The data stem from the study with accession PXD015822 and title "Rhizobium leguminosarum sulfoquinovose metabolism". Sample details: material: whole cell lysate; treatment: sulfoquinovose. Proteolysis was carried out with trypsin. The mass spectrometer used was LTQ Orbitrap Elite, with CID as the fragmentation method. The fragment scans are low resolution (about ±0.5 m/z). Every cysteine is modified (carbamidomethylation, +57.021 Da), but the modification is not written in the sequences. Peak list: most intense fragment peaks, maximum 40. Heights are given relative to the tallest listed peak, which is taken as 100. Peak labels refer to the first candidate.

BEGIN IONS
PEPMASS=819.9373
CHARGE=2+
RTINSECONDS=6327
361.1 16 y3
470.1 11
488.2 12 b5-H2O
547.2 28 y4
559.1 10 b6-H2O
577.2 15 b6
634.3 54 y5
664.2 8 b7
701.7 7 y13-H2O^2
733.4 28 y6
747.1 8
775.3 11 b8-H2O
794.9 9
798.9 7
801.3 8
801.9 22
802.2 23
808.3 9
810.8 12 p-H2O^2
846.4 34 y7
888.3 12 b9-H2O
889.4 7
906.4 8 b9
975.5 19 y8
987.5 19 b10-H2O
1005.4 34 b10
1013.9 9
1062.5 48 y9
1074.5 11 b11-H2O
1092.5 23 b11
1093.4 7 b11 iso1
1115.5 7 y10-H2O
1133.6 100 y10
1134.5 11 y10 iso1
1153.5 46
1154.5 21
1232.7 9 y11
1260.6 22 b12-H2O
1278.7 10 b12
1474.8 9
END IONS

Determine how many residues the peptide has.
Length: 15 residues.

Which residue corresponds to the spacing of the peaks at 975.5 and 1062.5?
The residue mass of serine (S) is 87.0, which matches the gap of 87.0.

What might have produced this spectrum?
AFSTVASEIVSWTLK
Confidence in the match: 99%